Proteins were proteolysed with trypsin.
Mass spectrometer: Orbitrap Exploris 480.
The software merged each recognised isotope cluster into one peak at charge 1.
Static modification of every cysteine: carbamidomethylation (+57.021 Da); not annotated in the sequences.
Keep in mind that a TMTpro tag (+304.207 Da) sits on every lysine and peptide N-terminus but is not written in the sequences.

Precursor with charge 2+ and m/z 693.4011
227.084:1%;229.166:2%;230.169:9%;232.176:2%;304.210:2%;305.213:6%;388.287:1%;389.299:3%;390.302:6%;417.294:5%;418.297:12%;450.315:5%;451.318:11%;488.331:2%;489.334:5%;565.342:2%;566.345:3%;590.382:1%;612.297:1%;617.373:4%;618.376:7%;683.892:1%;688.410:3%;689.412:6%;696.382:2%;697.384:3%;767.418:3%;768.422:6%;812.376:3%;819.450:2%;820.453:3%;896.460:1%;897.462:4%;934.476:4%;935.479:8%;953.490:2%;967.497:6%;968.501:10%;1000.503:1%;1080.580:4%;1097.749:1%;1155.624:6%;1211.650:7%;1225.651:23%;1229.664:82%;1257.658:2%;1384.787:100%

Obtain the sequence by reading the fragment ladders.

The precursor at m/z 693.4011 with charge 2+ has a neutral mass of 1384.788 Da.

Start at 19.018 (water plus a proton) and follow the y series from the C-terminus:
y1 451.318: +432.300 = K(+304.21)
y2 566.345: +115.027 = D
y3 697.384: +131.039 = M
y4 768.422: +71.038 = A
y5 897.462: +129.040 = E
y6 968.501: +71.039 = A
From the last y ion to the whole peptide (MH+): 417.29 = L/I with the terminal +304.21

b fragments, read from the N-terminus, starting with one proton (1.007):
b1 418.297: +417.290 = L/I with the terminal +304.21
b2 489.334: +71.037 = A
b3 618.376: +129.042 = E
b4 689.412: +71.036 = A
b5 820.453: +131.041 = M
b6 935.479: +115.026 = D
MH+ minus water minus the last b ion: 432.31 = K(+304.21)

So the match is IAEAMDK, and its mass works out to 1384.788 Da. Note that the steps do not separate L from I.

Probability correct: 99%
Ion assignments: 305.213 tag ion, 390.302 a1, 418.297 b1, 451.318 y1, 489.334 b2, 566.345 y2, 590.382 a3, 618.376 b3, 689.412 b4, 697.384 y3, 768.422 y4, 820.453 b5, 897.462 y5, 935.479 b6, 968.501 y6